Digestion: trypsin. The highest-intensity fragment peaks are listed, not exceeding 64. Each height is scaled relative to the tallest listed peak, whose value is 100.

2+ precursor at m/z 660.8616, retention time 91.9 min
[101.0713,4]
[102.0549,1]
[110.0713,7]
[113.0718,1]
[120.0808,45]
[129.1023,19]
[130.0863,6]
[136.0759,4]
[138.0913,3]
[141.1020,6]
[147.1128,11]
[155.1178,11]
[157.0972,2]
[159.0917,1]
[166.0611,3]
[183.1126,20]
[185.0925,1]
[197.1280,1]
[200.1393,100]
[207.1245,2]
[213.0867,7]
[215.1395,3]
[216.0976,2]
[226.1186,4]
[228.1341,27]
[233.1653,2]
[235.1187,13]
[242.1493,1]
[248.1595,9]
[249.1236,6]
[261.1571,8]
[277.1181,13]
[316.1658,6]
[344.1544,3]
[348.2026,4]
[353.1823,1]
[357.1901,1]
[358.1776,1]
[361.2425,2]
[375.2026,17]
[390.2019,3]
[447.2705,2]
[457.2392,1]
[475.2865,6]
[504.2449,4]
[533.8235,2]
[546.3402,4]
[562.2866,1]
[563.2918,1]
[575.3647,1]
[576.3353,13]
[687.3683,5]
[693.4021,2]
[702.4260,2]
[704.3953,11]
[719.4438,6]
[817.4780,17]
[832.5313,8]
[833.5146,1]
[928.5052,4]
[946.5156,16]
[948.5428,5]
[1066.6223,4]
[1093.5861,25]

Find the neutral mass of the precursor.
The expression (m/z − 1.00728) × 2 evaluates to 1319.709 Da.

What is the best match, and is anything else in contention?
NLFEIQTNITK
Estimated probability: 99%

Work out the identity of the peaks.
101.0713 is imm Q, 102.0549 is imm E, 120.0808 is imm F, 129.1023 is y1-H2O, 130.0863 is y1-NH3, 147.1128 is y1, 197.1280 is IT-H2O internal, 200.1393 is a2, 215.1395 is IT internal, 216.0976 is TN internal, 228.1341 is b2, 233.1653 is LF-CO internal, 242.1493 is IQ internal, 248.1595 is y2, 249.1236 is FE-CO internal, 261.1571 is LF internal, 277.1181 is FE internal, 344.1544 is QTN internal, 357.1901 is b3-H2O, 358.1776 is b3-NH3, 361.2425 is y3, 375.2026 is b3, 390.2019 is LFE internal, 457.2392 is IQTN internal, 475.2865 is y4, 504.2449 is b4, 576.3353 is y5, 687.3683 is y6-NH3, 704.3953 is y6, 817.4780 is y7, 928.5052 is y8-H2O, 946.5156 is y8, 1093.5861 is y9

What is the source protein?
Tellurite resistance TerB family protein (HGK51_02250, A0ABD7CCJ5, Helicobacter pylori), residues 196 to 206 (not unique: other genes encoding it, 6).